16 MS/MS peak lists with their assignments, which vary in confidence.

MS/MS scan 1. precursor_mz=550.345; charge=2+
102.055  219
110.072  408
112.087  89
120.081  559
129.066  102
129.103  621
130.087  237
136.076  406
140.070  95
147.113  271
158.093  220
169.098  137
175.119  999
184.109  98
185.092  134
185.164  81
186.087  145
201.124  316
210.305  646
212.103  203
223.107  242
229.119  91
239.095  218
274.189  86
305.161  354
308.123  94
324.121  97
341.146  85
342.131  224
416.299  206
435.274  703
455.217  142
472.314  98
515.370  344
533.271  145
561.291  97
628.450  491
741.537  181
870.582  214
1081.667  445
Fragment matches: 147.113 y1 | 416.299 y3 | 515.370 y4 | 628.450 y5 | 741.537 y6 | 870.582 y7 | 129.103 y1-H2O | 130.087 y1-NH3 | 212.103 b2-H2O | 341.146 b3-H2O | 342.131 b3-NH3 | 455.217 b4-NH3 | 102.055 Imm-E | 112.087 Imm-R-NH3
Proposed peptides:
#1 QTELIVLRK (confident, 99%)
Modified residues: none
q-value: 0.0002
Measured neutral mass: 1098.675 Da
Residues whose order the peaks leave open: Q1-T2, L7-R8

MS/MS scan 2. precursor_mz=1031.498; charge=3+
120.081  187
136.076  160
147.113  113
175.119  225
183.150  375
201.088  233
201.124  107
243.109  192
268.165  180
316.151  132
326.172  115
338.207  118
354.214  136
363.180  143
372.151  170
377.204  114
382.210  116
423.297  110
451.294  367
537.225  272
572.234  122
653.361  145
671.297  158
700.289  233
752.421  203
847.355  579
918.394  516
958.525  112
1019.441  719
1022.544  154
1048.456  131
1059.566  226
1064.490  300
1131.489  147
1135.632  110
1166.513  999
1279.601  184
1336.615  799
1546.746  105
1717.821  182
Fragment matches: 175.119 y1 | 363.180 y3 | 537.225 y4 | 700.289 y5 | 847.355 y6 | 918.394 y7 | 1019.441 y8 | 1166.513 y9 | 1279.601 y10 | 1336.615 y11 | 1717.821 y16 | 201.088 b2 | 572.234 b5 | 671.297 b6 | 1048.456 b9 | 1546.746 b15 | 1131.489 b10-H2O | 201.124 internal-VT | 243.109 internal-NQ | 268.165 internal-GPI | 316.151 internal-DVT | 372.151 internal-ENQ | 120.081 Imm-F | 136.076 Imm-Y
Proposed peptides:
#1 AENQEVYDVTIIGGGPIGLFTAFYC[+71.0371]GMR (probable, 90%)
Protein match: Ferredoxin--NADP reductase 1 (ycgT, O31475)
Measured neutral mass: 3091.472 Da

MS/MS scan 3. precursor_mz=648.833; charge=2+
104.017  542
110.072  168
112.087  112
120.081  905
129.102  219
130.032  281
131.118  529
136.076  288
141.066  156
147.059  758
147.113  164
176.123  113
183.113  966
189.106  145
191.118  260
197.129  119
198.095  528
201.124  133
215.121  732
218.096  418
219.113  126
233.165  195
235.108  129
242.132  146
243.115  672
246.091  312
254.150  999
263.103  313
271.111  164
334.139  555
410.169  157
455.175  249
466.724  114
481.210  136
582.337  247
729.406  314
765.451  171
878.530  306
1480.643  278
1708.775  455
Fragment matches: 147.113 y1 | 582.337 y5 | 729.406 y6 | 455.175 b4 | 129.102 y1-H2O | 197.129 a2 | 110.072 Imm-H | 120.081 Imm-F
Proposed peptides:
#1 (pyro)-QLDDIFGHQIK (probable, 90%)
Modified residues: cyclisation to pyroglutamate on the N-terminus
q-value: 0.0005
Protein match: Alanine dehydrogenase (ald, Q08352)
Measured neutral mass: 1295.651 Da
Residues whose order the peaks leave open: Q1-D4, G7-I10

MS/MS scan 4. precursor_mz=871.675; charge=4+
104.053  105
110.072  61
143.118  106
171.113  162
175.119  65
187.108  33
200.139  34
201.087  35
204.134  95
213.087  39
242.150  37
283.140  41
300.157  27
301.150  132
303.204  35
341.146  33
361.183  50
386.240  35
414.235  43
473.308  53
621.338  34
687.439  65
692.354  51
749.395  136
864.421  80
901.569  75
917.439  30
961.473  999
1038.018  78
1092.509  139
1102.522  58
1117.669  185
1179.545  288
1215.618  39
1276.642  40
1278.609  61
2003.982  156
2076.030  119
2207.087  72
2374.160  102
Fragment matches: 175.119 y1 | 361.183 y3 | 621.338 y5 | 749.395 y6 | 864.421 y7 | 961.473 y8 | 1092.509 y9 | 1179.545 y10 | 1278.609 y11 | 171.113 b2 | 242.150 b3 | 1276.642 b12 | 2003.982 b19 | 1038.018 b20^2+ | 692.354 b20^3+ | 2374.160 b23-H2O | 143.118 a2 | 187.108 internal-VS | 201.087 internal-AE | 213.087 internal-PD | 300.157 internal-LGE | 341.146 internal-PDQ | 104.053 Imm-M | 110.072 Imm-H
Proposed peptides:
#1 VAAEEVENHLLAHPAVHDAAMVSMPDQFLGER (probable, 90%)
Modified residues: none
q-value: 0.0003
Protein match: 2,3-dihydroxybenzoate-AMP ligase (dhbE, P40871)
Measured neutral mass: 3482.671 Da
Residues whose order the peaks leave open: V1-A2, E4-A12, H13-A19, F28-L29, G30-E31

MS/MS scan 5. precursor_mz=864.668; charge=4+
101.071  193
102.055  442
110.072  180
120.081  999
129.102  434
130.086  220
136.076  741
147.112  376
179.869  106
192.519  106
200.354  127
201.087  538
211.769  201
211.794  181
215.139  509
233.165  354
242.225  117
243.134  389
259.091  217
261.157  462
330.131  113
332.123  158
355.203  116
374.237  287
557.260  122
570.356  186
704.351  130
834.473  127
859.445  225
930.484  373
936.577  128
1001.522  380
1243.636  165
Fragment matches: 147.112 y1 | 261.157 y2 | 374.237 y3 | 859.445 y7 | 930.484 y8 | 1001.522 y9 | 1243.636 y11 | 243.134 b2 | 557.260 b5 | 129.102 y1-H2O | 130.086 y1-NH3 | 215.139 a2 | 201.087 internal-EA | 259.091 internal-EE | 330.131 internal-EAE | 101.071 Imm-Q | 102.055 Imm-E | 110.072 Imm-H | 120.081 Imm-F
Proposed peptides:
#1 IEQADPAVHLLMSEDSFEAEELAAEIDQLNK (probable, 90%)
Modified residues: none
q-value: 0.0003
Protein match: Single-stranded-DNA-specific exonuclease RecJ (recJ, O32044)
Measured neutral mass: 3454.643 Da
Residues whose order the peaks leave open: I1-E2, Q3-D5, P6-E20, E21-L22, E25-Q28

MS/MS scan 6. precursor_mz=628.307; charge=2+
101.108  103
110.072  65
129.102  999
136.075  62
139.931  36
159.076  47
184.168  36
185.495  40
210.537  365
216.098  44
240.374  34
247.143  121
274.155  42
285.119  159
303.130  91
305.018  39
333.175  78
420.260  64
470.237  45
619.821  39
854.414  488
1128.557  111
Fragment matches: 333.175 y3 | 470.237 y4 | 854.414 y7 | 159.076 b2 | 216.098 b3 | 303.130 b4 | 129.102 y1-H2O | 285.119 b4-H2O | 101.108 Imm-K | 110.072 Imm-H
Proposed peptides:
#1 TGGSVPWTHGEK (confident, 99%)
Modified residues: none
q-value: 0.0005
Protein match: Uncharacterized peptidase YuxL (yuxL, P39839)
Measured neutral mass: 1254.599 Da
Residues whose order the peaks leave open: T1-G2, P6-T8, G10-K12

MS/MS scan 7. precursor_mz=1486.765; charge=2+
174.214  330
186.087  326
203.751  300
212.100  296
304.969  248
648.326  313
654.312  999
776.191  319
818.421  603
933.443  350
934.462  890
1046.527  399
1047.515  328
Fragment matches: 648.326 y6 | 818.421 y8 | 933.443 y9 | 1046.527 y10 | 186.087 b2
Proposed peptides:
#1 GQTQALSVC[+71.0371]TLGALGDVQILDGLGVEESK (possible, 60%)
Measured neutral mass: 2971.515 Da

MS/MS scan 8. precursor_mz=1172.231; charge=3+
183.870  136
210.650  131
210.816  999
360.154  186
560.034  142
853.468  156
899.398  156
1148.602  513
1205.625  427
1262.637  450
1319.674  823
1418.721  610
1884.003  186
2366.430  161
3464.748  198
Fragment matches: 1148.602 y12 | 1205.625 y13 | 1262.637 y14 | 1319.674 y15 | 1418.721 y16 | 360.154 internal-PFD
Proposed peptides:
#1 MGSGTDASEFADKEPFDVLVVGGGPAGASAAIYTAR (possible, 60%)
Measured neutral mass: 3513.671 Da

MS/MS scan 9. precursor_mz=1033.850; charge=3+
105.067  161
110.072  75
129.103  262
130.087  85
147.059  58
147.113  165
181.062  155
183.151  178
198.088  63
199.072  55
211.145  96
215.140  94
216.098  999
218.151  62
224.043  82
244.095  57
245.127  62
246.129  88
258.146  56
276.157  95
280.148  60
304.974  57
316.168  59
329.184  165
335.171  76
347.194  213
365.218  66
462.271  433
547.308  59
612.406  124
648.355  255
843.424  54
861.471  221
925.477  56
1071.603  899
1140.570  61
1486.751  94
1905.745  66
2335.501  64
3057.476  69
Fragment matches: 147.113 y1 | 276.157 y2 | 347.194 y3 | 547.308 y5 | 648.355 y6 | 861.471 y8 | 1071.603 y10 | 1486.751 y14 | 216.098 b2 | 329.184 b3 | 1140.570 b10 | 129.103 y1-H2O | 130.087 y1-NH3 | 258.146 y2-H2O | 316.168 y6-NH3^2+ | 365.218 y7-H2O^2+ | 198.088 b2-H2O | 199.072 b2-NH3 | 183.151 internal-PI-CO | 211.145 internal-PI | 215.140 internal-LT | 244.095 internal-NE | 110.072 Imm-H
Proposed peptides:
#1 SQLTMTEIHVLSC[+71.0371]VGDNEPINVTSIAEK (probable, 90%)
Protein match: Uncharacterized HTH-type transcriptional regulator YhjH (yhjH, Q796S4)
Measured neutral mass: 3098.528 Da

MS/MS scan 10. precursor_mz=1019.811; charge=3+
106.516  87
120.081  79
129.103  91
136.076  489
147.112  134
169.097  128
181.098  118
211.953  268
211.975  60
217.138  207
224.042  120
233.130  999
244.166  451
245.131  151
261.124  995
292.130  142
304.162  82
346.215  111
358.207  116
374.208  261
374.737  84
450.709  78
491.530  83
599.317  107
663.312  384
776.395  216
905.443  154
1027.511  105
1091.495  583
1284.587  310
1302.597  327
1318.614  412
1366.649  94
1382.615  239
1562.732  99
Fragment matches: 147.112 y1 | 244.166 y2 | 358.207 y3 | 663.312 y6 | 776.395 y7 | 905.443 y8 | 1091.495 y10 | 1382.615 y12 | 245.131 b2 | 1302.597 b12 | 1562.732 b14 | 129.103 y1-H2O | 599.317 y6-CH4SO | 1284.587 b12-H2O | 217.138 a2 | 233.130 internal-PY-CO | 261.124 internal-PY | 292.130 internal-YQ | 374.208 internal-PYI | 136.076 Imm-Y
Proposed peptides:
#1 MLATAIHMM(ox)QGTPYIYQGEELGM(ox)TNPK (possible, 45%)
#2 MLATAIHM(ox)MQGTPYIYQGEELGM(ox)TNPK (unlikely, 35%)
#3 M(ox)LATAIHMMQGTPYIYQGEELGM(ox)TNPK (unlikely, 10%)
These differ only in where the modification sits.
Protein match: Trehalose-6-phosphate hydrolase (treA, P39795)
Measured neutral mass: 3056.411 Da

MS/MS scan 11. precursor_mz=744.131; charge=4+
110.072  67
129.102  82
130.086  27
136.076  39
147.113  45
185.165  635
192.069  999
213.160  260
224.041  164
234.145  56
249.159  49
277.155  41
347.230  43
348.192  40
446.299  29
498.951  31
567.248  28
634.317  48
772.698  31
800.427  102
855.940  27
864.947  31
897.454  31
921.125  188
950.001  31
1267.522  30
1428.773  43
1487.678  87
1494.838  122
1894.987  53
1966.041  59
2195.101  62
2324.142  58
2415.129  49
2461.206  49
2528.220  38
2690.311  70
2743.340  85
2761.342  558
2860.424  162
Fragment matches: 147.113 y1 | 234.145 y2 | 347.230 y3 | 446.299 y4 | 1494.838 y14 | 498.951 y14^3+ | 1894.987 y18 | 1966.041 y19 | 2195.101 y21 | 2324.142 y22 | 2461.206 y23 | 2690.311 y26 | 897.454 y26^3+ | 2761.342 y27 | 921.125 y27^3+ | 2860.424 y28 | 213.160 b2 | 2528.220 b25 | 129.102 y1-H2O | 130.086 y1-NH3 | 348.192 y6-NH3^2+ | 2743.340 y27-H2O | 185.165 a2 | 110.072 Imm-H
Proposed peptides:
#1 IVAGATHENDAGLDDLRVTAGGQHEVLSK (probable, 90%)
Modified residues: none
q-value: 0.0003
Protein match: Uncharacterized oxidoreductase YurR (yurR, O32159)
Measured neutral mass: 2972.495 Da
Residues whose order the peaks leave open: G4-T6, N9-D10, G12-D15, L16-E25

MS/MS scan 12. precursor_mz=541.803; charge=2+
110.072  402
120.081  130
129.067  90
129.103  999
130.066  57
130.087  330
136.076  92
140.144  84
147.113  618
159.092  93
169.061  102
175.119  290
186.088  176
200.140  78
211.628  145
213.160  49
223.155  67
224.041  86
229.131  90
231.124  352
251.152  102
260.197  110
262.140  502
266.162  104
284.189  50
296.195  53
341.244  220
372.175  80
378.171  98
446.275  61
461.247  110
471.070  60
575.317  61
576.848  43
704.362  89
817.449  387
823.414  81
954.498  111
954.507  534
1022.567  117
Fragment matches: 147.113 y1 | 260.197 y2 | 446.275 y3 | 575.317 y4 | 704.362 y5 | 817.449 y6 | 954.507 y7 | 266.162 b2 | 823.414 b6 | 129.103 y1-H2O | 130.087 y1-NH3 | 372.175 internal-IEE | 110.072 Imm-H | 159.092 Imm-W
Proposed peptides:
#1 KHIEEWLK (confident, 99%)
Modified residues: none
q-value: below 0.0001
Protein match: CCA-adding enzyme (cca, P42977)
Measured neutral mass: 1081.591 Da
Residues whose order the peaks leave open: none

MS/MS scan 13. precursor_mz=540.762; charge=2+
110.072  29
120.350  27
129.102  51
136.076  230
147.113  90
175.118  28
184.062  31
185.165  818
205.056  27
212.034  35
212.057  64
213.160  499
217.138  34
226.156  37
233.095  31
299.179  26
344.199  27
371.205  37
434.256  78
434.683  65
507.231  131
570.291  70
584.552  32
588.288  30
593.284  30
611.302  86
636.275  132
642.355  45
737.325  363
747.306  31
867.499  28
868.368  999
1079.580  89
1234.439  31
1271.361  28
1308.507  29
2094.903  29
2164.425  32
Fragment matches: 175.118 y1 | 507.231 y4 | 636.275 y5 | 737.325 y6 | 868.368 y7 | 434.683 y7^2+ | 213.160 b2 | 344.199 b3 | 185.165 a2 | 233.095 internal-MT
Proposed peptides:
#1 VIMTESAC[+71.0371]R (probable, 90%)
Protein match: Coenzyme A biosynthesis bifunctional protein CoaBC (coaBC, O35033)
Measured neutral mass: 1079.509 Da

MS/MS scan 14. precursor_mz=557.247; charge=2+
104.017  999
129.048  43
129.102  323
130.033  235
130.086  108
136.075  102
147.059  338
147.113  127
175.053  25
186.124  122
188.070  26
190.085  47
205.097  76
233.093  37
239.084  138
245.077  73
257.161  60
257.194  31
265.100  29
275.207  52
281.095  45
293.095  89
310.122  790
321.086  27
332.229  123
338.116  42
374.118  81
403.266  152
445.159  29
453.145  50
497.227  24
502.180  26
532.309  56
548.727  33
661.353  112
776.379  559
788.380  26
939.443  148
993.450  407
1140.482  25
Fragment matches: 147.113 y1 | 275.207 y2 | 332.229 y3 | 403.266 y4 | 532.309 y5 | 661.353 y6 | 776.379 y7 | 939.443 y8 | 338.116 b2 | 453.145 b3 | 129.102 y1-H2O | 130.086 y1-NH3 | 147.059 a1 | 310.122 a2 | 186.124 internal-GK | 245.077 internal-DE | 257.161 internal-AGK | 374.118 internal-DEE | 445.159 internal-DEEA | 136.075 Imm-Y
Proposed peptides:
#1 C[+71.0371]YDEEAGKK (probable, 90%)
Protein match: Chorismate synthase (aroC, P31104)
Measured neutral mass: 1112.479 Da

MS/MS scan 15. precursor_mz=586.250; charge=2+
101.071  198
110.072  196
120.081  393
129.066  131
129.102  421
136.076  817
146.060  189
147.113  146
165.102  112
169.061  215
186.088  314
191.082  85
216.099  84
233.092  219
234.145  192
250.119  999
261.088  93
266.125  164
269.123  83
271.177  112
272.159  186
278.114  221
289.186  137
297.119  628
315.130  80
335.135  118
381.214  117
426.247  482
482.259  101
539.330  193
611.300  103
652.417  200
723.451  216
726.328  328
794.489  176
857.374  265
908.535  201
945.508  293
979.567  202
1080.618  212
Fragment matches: 147.113 y1 | 234.145 y2 | 381.214 y3 | 482.259 y4 | 611.300 y5 | 726.328 y6 | 857.374 y7 | 315.130 b3 | 129.102 y1-H2O | 169.061 b2-H2O | 297.119 b3-H2O | 101.071 Imm-Q | 120.081 Imm-F
Proposed peptides:
#1 EGQMDETFSK (confident, 99%)
Modified residues: none
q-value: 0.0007
Protein match: Foldase protein PrsA (prsA, P24327)
Measured neutral mass: 1170.485 Da
Residues whose order the peaks leave open: E1-Q3

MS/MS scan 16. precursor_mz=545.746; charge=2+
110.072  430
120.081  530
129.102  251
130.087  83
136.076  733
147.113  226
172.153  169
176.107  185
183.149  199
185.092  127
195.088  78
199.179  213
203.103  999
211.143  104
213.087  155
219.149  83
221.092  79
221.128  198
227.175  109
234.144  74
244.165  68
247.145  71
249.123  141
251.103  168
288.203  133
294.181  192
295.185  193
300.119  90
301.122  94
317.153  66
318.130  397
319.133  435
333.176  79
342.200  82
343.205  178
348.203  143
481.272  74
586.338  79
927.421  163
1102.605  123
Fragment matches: 147.113 y1 | 234.144 y2 | 927.421 y8 | 221.092 b2 | 129.102 y1-H2O | 130.087 y1-NH3 | 136.076 Imm-Y
Proposed peptides:
#1 YGGC[+71.0371]YLESK (probable, 90%)
Protein match: SPbeta prophage-derived uncharacterized protein YokK (yokK, O31996)
Measured neutral mass: 1089.477 Da

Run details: The sample was sourced from Bacillus subtilis subsp. subtilis str. 168. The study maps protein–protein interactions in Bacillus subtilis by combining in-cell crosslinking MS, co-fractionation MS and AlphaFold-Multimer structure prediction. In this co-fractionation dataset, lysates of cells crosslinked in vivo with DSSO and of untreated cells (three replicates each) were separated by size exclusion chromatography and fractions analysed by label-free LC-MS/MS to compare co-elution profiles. The peptides result from digestion with trypsin. Measurements were performed with Q Exactive as the instrument.